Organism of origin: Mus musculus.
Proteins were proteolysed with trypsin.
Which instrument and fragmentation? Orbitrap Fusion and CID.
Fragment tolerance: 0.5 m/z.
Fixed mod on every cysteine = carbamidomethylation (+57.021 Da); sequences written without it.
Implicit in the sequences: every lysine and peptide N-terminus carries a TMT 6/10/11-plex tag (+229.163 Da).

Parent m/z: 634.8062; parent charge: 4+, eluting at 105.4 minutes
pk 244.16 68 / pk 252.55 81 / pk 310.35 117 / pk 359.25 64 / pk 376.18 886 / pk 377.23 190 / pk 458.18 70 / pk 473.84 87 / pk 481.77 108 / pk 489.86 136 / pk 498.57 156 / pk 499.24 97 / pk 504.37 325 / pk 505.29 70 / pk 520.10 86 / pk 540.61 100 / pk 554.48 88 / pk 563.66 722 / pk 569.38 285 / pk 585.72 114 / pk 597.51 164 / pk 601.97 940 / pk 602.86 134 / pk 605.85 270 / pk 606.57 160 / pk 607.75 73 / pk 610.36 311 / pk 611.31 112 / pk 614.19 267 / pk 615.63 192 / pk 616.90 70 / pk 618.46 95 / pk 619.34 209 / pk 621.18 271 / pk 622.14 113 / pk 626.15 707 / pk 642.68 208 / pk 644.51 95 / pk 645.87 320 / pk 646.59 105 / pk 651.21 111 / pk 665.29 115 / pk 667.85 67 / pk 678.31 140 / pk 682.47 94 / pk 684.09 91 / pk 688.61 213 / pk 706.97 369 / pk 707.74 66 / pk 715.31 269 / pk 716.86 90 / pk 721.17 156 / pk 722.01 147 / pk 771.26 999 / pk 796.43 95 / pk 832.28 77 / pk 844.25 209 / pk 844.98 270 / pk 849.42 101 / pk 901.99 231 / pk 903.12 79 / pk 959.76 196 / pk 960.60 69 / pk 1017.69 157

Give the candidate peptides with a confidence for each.
LDGES(+79.97)DKEQFDDDQK
Confidence: 99%

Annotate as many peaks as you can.
771.26 b9^2+ | 376.18 y1 | 706.97 b8^2+ | 504.37 y2 | 610.36 prec-H3PO4^4+ | 901.99 b11^2+ | 619.34 y3 | 844.25 b10^2+ | 642.68 b7^2+ | 959.76 b12^2+ | 377.23 y1 isotope | 310.35 y3^2+ | 849.42 y5 | 644.51 b4 | 832.28 y5-NH3 | 505.29 y2 isotope | 458.18 b2 | 359.25 y1-NH3

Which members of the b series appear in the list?
b2, b4, b7, b8, b9, b10, b11 and b12.